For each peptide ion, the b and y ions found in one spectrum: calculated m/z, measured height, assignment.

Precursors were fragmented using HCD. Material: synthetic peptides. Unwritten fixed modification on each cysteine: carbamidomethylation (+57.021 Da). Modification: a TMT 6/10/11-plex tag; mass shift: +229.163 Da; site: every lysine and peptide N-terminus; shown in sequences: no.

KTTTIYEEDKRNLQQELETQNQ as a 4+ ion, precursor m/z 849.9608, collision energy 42
[147.08]=100 y1
[261.12]=62 y2
[294.22]=21 b1^2
[344.74]=15 b2^2
[389.18]=2 y3
[395.27]=35 b3^2
[445.79]=64 b4^2
[502.33]=49 b5^2
[583.86]=27 b6^2
[587.43]=40 b1
[633.03]=5 b10^3
[648.38]=21 b7^2
[685.07]=2 b11^3
[688.48]=7 b2
[712.91]=10 b8^2
[723.08]=5 b12^3
[760.78]=5 b13^3
[770.42]=27 b9^2
[789.52]=5 b3
[803.46]=11 b14^3
[846.15]=7 b15^3
[889.16]=14 b16^3
[890.57]=15 b4
[926.86]=4 b17^3
[949.05]=4 b10^2
[1003.66]=11 b5
[1166.72]=5 b6
[1295.76]=6 b7
[1539.83]=10 b9

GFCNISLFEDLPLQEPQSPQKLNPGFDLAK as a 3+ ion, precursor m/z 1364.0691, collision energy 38
[287.19]=13 b1
[376.28]=64 y1
[434.26]=19 b2
[447.31]=35 y2
[560.40]=79 y3
[594.29]=19 b3
[675.42]=18 y4
[708.33]=60 b4
[780.98]=11 y10^2
[821.42]=58 b5
[845.01]=2 y11^2
[879.51]=11 y6
[893.53]=40 y12^2
[908.45]=52 b6
[937.05]=20 y13^2
[976.57]=100 y7
[1021.53]=47 b7
[1049.61]=62 y15^2
[1090.61]=28 y8
[1114.13]=5 y16^2
[1168.60]=17 b8
[1178.16]=5 y17^2
[1203.69]=13 y9
[1283.23]=10 y19^2
[1297.64]=11 b9
[1339.77]=5 y20^2
[1412.67]=53 b10
[1525.76]=21 b11
[1560.95]=2 y10
[1786.06]=3 y12
[1863.95]=2 b14

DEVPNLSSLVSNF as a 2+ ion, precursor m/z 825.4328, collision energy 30
[166.09]=7 y1
[280.13]=28 y2
[367.16]=27 y3
[466.23]=11 y4
[474.24]=15 b2
[573.31]=100 b3
[784.40]=57 b5
[897.49]=40 b6
[984.52]=32 b7
[1071.55]=43 b8
[1184.64]=44 b9
[1283.70]=44 b10
[1370.74]=9 b11

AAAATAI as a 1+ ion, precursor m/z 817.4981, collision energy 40
[301.21]=54 b1
[372.24]=65 b2
[443.28]=100 b3
[514.32]=100 b4
[615.37]=92 b5
[686.40]=42 b6

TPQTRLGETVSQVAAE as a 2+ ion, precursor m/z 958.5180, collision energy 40
[148.06]=27 y1
[219.10]=26 y2
[290.13]=2 y3
[331.22]=78 b1
[389.20]=2 y4
[556.33]=12 b3
[556.82]=19 b8^2
[607.34]=20 b9^2
[656.87]=20 b10^2
[657.38]=12 b4
[700.39]=43 b11^2
[764.42]=100 b12^2
[813.48]=10 b5
[813.95]=27 b13^2
[849.47]=14 b14^2
[884.99]=2 b15^2
[1112.63]=4 b8
[1213.67]=3 b9
[1312.74]=2 b10
[1399.77]=5 b11
[1527.83]=4 b12
[1585.82]=9 y15

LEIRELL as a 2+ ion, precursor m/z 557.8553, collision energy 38
[132.10]=22 y1
[245.19]=19 y2
[343.25]=30 b1
[371.24]=53 b4^2
[374.23]=2 y3
[435.77]=58 b5^2
[472.30]=100 b2
[492.31]=28 b6^2
[530.33]=20 y4
[585.38]=34 b3
[643.41]=68 y5
[772.46]=25 y6

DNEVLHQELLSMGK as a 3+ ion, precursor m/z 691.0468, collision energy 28
[376.28]=8 y1
[433.30]=44 y2
[469.25]=23 b6^2
[533.28]=38 b7^2
[564.34]=26 y3
[588.28]=5 b3
[597.80]=87 b8^2
[636.35]=10 y9^2
[651.37]=77 y4
[654.34]=100 b9^2
[687.35]=10 b4
[710.89]=44 b10^2
[754.40]=18 b11^2
[764.45]=33 y5
[800.44]=23 b5
[819.92]=3 b12^2
[848.43]=3 b13^2
[877.54]=15 y6
[937.49]=10 b6
[1006.58]=13 y7
[1134.64]=8 y8

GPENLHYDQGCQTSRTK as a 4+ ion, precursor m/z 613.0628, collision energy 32
[287.19]=10 b1
[360.73]=2 y4^2
[376.28]=9 y1
[384.24]=1 b2
[411.26]=2 y5^2
[439.24]=14 b6^2
[475.29]=2 y6^2
[477.32]=12 y2
[513.29]=25 b3
[520.77]=3 b7^2
[555.30]=3 y7^2
[570.61]=9 y12^3
[578.29]=9 b8^2
[583.81]=14 y8^2
[627.33]=100 b4
[642.31]=3 b9^2
[647.84]=48 y9^2
[670.83]=4 b10^2
[705.35]=46 y10^2
[720.46]=1 y4
[721.69]=1 y16^3
[740.41]=65 b5
[750.84]=1 b11^2
[786.89]=72 y11^2
[821.50]=2 y5
[855.41]=15 y12^2
[877.47]=4 b6
[911.96]=1 y13^2
[949.56]=1 y6
[1109.59]=1 y7
[1166.61]=3 y8
[1294.67]=2 y9
[1409.70]=2 y10

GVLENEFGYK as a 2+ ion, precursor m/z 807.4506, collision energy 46
[287.19]=100 b1
[376.28]=23 y1
[386.26]=80 b2
[499.34]=34 b3
[539.34]=9 y2
[596.36]=11 y3
[628.39]=29 b4
[742.43]=22 b5
[743.43]=12 y4
[871.47]=10 b6
[872.47]=5 y5
[986.51]=2 y6
[1018.54]=2 b7
[1075.56]=1 b8

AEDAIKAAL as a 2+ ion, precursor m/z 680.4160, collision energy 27
[301.21]=18 b1
[430.25]=18 b2
[543.83]=40 b6^2
[545.28]=77 b3
[579.35]=58 b7^2
[614.87]=100 b8^2
[616.31]=10 b4
[631.43]=19 y4
[729.40]=16 b5
[744.52]=7 y5
[815.56]=53 y6
[930.58]=10 y7
[1059.62]=9 y8